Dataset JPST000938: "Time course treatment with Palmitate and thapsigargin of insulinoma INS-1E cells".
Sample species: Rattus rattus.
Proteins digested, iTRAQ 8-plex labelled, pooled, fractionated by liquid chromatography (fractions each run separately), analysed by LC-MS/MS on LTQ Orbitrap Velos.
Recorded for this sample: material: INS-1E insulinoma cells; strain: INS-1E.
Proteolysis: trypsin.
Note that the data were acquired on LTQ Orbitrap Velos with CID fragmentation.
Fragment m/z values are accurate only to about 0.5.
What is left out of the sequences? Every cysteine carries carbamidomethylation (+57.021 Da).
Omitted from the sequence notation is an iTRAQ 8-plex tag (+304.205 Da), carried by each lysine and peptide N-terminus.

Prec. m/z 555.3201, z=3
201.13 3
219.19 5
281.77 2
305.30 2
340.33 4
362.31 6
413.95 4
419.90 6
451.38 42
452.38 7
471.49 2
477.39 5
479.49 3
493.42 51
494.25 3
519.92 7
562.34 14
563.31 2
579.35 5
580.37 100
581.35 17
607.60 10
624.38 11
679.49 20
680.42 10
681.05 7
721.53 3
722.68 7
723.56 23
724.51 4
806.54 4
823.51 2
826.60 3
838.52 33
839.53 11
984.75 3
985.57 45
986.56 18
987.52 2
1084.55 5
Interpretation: TAFVDFVEK
Match confidence: 0.99
Modified residues: only the fixed ones | Theoretical neutral mass: 1662.9442 Da | Bond coverage: 7 of 8 | Precursor neutral mass: 1662.938 Da | Order not shown by the fragments: T1-A2
What each peak is: 340.33 y3++, 362.31 b4++, 413.95 y4++, 419.90 b5++, 451.38 y1, 452.38 y1 M+1, 471.49 y5++, 477.39 b2, 493.42 b6++, 562.34 y2-H2O, 563.31 y2-H2O M+1, 580.37 y2, 581.35 y2 M+1, 607.60 b8++, 624.38 b3, 679.49 y3, 680.42 y3 M+1, 723.56 b4, 724.51 b4 M+1, 826.60 y4, 838.52 b5, 839.53 b5 M+1, 985.57 b6, 986.56 b6 M+1, 1084.55 b7